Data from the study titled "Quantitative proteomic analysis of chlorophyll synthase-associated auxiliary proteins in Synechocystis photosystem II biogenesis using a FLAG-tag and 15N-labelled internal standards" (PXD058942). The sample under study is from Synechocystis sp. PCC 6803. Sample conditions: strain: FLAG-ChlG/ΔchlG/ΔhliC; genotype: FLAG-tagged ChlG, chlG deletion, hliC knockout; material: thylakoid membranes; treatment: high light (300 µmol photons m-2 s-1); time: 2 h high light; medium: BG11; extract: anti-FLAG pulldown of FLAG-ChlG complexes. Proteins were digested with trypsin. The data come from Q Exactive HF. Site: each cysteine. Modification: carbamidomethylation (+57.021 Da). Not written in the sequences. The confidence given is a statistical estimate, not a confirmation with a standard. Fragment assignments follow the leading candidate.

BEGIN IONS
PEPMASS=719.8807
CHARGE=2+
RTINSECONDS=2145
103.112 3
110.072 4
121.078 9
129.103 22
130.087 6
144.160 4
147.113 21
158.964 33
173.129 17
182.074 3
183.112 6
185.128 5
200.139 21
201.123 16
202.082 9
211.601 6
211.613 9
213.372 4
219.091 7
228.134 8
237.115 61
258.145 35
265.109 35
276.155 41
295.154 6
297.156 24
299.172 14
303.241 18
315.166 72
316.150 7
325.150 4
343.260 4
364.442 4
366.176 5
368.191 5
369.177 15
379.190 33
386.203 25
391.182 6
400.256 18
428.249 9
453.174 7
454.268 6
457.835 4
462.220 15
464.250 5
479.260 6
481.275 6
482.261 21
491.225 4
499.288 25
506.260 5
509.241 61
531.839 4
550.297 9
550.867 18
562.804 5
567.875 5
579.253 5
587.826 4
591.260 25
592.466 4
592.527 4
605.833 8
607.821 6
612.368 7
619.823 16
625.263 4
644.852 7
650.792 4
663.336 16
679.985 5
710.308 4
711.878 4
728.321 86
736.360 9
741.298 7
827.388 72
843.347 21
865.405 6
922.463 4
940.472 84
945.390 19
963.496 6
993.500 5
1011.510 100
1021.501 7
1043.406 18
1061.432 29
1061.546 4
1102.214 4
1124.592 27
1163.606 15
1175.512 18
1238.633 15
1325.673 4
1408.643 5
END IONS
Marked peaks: {"y1": 147.113, "y2": 276.155, "y3": 391.182, "y4": 462.220, "y5": 591.260, "y6": 728.321, "y7": 827.388, "y8": 940.472, "y9": 1011.510, "y9²⁺": 506.260, "y10": 1124.592, "y10²⁺": 562.804, "y11": 1238.633, "y11²⁺": 619.823, "y12": 1325.673, "y12²⁺": 663.336, "b2": 201.123, "b3": 315.166, "b4": 428.249, "b5": 499.288, "b6": 612.368, "b11": 1163.606, "y1-H2O": 129.103, "y1-NH3": 130.087, "y2-H2O": 258.145, "y6-H2O": 710.308, "y8-H2O": 922.463, "y9-H2O": 993.500, "b2-H2O": 183.112, "b3-H2O": 297.156, "b5-H2O": 481.275, "b5-NH3": 482.261, "a2": 173.129, "a4": 400.256, "LA internal": 185.128, "NL-CO internal": 200.139, "SN internal": 202.082, "NL internal": 228.134, "NLA internal": 299.172, "VHE internal": 366.176, "SNLA internal": 386.203, "HEAD internal": 453.174, "LVHE internal": 479.260, "H immonium": 110.072}
Shortlist:
  LSNLALVHEADEK, 99%
Monoisotopic mass: 1437.7464 Da
Precursor error: +0.3 ppm
Intensity explained: 62%
Protein's organism: Synechocystis sp.
Order taken from the database: none